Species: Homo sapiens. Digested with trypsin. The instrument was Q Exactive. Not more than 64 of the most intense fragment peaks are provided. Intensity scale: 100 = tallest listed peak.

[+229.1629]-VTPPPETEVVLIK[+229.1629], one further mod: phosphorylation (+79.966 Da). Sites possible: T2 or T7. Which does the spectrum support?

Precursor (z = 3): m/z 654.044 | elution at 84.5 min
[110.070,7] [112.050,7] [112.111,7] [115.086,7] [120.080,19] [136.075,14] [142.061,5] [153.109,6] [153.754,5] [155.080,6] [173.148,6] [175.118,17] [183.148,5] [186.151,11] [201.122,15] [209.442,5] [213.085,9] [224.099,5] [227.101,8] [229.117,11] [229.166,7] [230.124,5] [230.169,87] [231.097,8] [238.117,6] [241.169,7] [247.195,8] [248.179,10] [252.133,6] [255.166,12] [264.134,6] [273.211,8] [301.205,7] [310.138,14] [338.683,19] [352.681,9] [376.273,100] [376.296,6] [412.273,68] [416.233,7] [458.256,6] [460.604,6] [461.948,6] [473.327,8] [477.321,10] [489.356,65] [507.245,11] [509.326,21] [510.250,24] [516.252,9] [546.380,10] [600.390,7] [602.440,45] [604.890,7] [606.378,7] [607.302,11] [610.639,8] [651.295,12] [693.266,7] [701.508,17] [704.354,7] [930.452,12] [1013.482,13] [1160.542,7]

[+229.1629]-VT[+79.9663]PPPETEVVLIK[+229.1629], modified at T2. Ion evidence (b2 at 510.250, b3 at 607.302 and b6 at 930.452) fits T2, not T7.

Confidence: 0.99
Peak annotations:
- internal EV-CO, 201.122
- internal ET-H2O, 213.085
- internal PE, 227.101
- internal EV, 229.117
- cleaved tag, 230.169
- internal ET, 231.097
- y1, 376.273
- b2-H3PO4, 412.273
- y2, 489.356
- b3-H3PO4, 509.326
- b2, 510.250
- y3, 602.440
- b4-H3PO4, 606.378
- b3, 607.302
- internal PPPETE, 651.295
- y4, 701.508
- b4, 704.354
- b6, 930.452
- b7-H2O, 1013.482
- b8, 1160.542